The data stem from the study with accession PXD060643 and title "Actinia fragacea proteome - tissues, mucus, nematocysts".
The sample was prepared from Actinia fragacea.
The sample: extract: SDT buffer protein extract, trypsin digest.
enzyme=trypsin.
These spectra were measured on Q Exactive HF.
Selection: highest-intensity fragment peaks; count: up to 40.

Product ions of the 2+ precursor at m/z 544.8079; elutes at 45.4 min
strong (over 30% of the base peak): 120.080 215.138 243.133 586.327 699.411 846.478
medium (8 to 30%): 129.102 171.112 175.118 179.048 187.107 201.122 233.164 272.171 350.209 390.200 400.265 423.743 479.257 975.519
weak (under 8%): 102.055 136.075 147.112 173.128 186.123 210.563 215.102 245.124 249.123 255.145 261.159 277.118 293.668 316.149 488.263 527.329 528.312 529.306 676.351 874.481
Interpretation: LEFLGEKPR
Probability correct: 0.99
Modified residues: none
Elemental formula: C50H81N13O14
Calculated mass: 1087.6026 Da
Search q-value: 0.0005
Protein: Death-associated protein kinase 3-like (LOC116288077, A0A6P8H5A6)
Location: 107-115
Precursor neutral mass: 1087.601 Da
Cleavage: one end was not made by the enzyme
Residues the ladder does not order: none
Annotation:
586.327,y5
243.133,b2
846.478,y7
215.138,a2
699.411,y6
120.080,imm. F
423.743,y7++
400.265,y3
233.164,internal FL-CO
390.200,b3
975.519,y8
175.118,y1
272.171,y2
479.257,y8-H2O++
350.209,y6++
171.112,internal LG
529.306,y4
102.055,imm. E
488.263,y8++
277.118,internal EF
249.123,internal EF-CO
293.668,y5++
261.159,internal FL
255.145,y2-NH3